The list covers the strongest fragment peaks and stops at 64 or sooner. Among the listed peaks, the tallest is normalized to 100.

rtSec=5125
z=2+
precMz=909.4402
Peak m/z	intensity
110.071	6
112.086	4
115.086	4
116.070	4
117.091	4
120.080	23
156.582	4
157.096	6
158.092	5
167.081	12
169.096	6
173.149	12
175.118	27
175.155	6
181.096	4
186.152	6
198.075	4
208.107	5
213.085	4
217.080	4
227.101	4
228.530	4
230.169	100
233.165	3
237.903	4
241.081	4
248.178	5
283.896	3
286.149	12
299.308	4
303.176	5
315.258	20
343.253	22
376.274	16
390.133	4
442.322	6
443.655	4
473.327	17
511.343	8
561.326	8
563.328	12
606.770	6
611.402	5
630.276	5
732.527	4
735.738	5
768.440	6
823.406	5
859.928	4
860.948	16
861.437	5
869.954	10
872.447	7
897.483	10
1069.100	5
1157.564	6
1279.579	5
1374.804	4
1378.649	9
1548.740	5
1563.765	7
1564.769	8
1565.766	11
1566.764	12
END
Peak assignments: 112.086 -> imm(R-NH3), 120.080 -> imm(F), 158.092 -> y(1)-NH3, 175.118 -> y(1), 230.169 -> whole tag, 286.149 -> y(2)-NH3, 303.176 -> y(2), 315.258 -> a(1), 343.253 -> b(1), 390.133 -> int(EEM), 442.322 -> b(2), 511.343 -> b(3)-H3PO4, 563.328 -> y(4), 768.440 -> b(5)-H3PO4, 823.406 -> y(6), 897.483 -> b(6)-H3PO4, 1157.564 -> b(8)-H3PO4
What it could be:
1) (tmt)-LVS(ph)QEEMEFIQR, probability 99%
Molecular formula: C73[13C]4H126N18[15N]O27PS; Monoisotopic mass: 1816.8633 Da; Precursor mass error: +1.4 ppm; Matched intensity: 48%; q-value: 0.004; From protein: Alpha-ketoglutarate dehydrogenase component 4 (KGD4, P82909); Position in protein: 88-99; Precursor neutral mass: 1816.866 Da

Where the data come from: Sample origin: Homo sapiens. Protein digestion was performed with trypsin. The mass spectrometer was Q Exactive.